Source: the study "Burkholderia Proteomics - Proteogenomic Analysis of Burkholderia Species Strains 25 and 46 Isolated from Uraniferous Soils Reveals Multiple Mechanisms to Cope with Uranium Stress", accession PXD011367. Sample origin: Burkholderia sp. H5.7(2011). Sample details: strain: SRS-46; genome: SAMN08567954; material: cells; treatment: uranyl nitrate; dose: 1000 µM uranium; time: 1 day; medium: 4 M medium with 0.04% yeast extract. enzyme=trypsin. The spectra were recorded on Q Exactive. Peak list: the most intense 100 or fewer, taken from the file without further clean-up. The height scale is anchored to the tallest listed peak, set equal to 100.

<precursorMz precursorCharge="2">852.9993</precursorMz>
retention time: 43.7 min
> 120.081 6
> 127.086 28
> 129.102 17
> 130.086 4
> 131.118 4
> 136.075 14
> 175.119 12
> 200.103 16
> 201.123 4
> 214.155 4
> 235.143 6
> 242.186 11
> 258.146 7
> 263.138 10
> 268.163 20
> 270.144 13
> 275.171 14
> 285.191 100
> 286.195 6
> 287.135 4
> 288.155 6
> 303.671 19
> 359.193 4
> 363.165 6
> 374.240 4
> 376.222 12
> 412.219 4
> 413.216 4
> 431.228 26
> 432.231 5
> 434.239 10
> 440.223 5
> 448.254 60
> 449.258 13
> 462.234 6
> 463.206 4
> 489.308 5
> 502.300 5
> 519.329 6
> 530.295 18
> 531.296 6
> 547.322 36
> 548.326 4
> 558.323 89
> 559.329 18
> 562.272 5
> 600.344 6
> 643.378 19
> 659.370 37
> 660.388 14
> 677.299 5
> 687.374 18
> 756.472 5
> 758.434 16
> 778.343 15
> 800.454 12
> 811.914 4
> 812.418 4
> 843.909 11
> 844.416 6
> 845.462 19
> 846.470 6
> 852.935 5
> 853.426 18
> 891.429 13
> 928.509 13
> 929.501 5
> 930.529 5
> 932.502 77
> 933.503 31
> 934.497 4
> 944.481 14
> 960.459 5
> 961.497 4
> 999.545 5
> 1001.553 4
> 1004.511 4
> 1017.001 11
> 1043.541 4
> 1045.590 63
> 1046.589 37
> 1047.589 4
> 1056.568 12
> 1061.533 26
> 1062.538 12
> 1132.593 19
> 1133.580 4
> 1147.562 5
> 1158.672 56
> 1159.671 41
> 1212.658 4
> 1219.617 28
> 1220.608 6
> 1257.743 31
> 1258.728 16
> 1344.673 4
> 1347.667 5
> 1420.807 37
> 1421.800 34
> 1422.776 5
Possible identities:
1) LK[Carbamyl]YVIISSVTPSVQK (prob. 0.90)
Mods: carbamylation on K2 | Bonds covered: 11 of 14 | Protein match: Type VI secretion system tube protein Hcp (hcp, A0A106IEA9) | Order not fixed by the main ion series: L1-K2, P11-S12, Q14-K15
Interpreted peaks: 275.171: y2+, 374.240: y3+, 558.323: y5+, 659.370: y6+, 758.434: y7+, 845.462: y8+, 932.502: y9+, 1045.590: y10+, 1158.672: y11+, 1257.743: y12+, 1420.807: y13+, 285.191: b2+, 448.254: b3+, 547.322: b4+, 129.102: y1-H2O+, 130.086: y1-NH3+, 258.146: y2-NH3+, 268.163: b2-NH3+, 431.228: b3-NH3+, 530.295: b4-NH3+, 643.378: b5-NH3+, 756.472: b6-NH3+, 930.529: b8-NH3+, 519.329: a4+, 201.123: IS internal, 235.143: YV-CO internal, 263.138: YV internal, 270.144: ISS-H2O internal, 288.155: ISS internal, 376.222: YVI internal, 412.219: PSVQ internal, 434.239: K[Carbamyl]YV internal, 489.308: YVII internal, 136.075: imm(Y), 286.195: b2+ 13C, 432.231: b3-NH3+ 13C, 449.258: b3+ 13C, 531.296: b4-NH3+ 13C, 548.326: b4+ 13C, 559.329: y5+ 13C, 846.470: y8+ 13C, 933.503: y9+ 13C, 1046.589: y10+ 13C, 1047.589: y10+ 13C2, 1159.671: y11+ 13C, 1421.800: y13+ 13C